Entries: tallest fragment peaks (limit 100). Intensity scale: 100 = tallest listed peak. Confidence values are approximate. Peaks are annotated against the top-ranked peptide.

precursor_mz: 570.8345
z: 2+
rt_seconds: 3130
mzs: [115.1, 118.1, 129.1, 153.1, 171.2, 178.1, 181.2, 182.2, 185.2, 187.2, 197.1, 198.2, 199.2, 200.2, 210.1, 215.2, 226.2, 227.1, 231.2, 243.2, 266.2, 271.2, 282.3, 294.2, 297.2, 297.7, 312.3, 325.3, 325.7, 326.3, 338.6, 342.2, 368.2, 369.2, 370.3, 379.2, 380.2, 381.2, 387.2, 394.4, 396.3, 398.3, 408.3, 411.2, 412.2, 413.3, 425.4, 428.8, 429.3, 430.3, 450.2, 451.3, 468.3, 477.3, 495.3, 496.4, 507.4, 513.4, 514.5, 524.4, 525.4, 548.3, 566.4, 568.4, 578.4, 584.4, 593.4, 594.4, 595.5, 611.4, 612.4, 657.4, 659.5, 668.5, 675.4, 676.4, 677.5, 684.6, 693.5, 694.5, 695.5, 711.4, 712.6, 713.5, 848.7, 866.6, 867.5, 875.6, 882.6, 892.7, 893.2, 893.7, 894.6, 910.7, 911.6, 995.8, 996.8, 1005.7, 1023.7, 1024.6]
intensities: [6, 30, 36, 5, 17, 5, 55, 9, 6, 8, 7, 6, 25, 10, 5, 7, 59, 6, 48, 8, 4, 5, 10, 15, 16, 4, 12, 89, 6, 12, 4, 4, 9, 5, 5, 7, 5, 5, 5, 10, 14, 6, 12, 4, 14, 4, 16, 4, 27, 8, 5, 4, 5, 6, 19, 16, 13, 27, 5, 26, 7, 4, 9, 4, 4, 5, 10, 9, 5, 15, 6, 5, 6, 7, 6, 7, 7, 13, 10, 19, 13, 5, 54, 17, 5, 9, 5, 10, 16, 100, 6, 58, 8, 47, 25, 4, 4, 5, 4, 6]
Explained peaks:
y1: 118.1
b2: 200.2
y2: 231.2
b3: 297.2
b4-17: 408.3
b4: 425.4
y4: 429.3
y4+i: 430.3
b5-17: 507.4
b5: 524.4
b5+i: 525.4
b6-18: 593.4
b6: 611.4
b6+i: 612.4
b7-18: 694.5
b7: 712.6
b7+i: 713.5
b9: 910.7
b9+i: 911.6
b10-18: 1005.7
b10: 1023.7
Interpretation: KAPQVSTPTLV
Confidence in the match: 0.99
Error: -0.5 ppm
Intensity explained: 30%
Cleavages seen: 8 of 10
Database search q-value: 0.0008
Neutral mass: 1139.654 Da
Order not fixed by the main ion series: K1-A2, P8-T9

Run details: Digestion protease: trypsin. Fragmentation type: HCD. The fragment scans are low resolution (about ±0.5 m/z).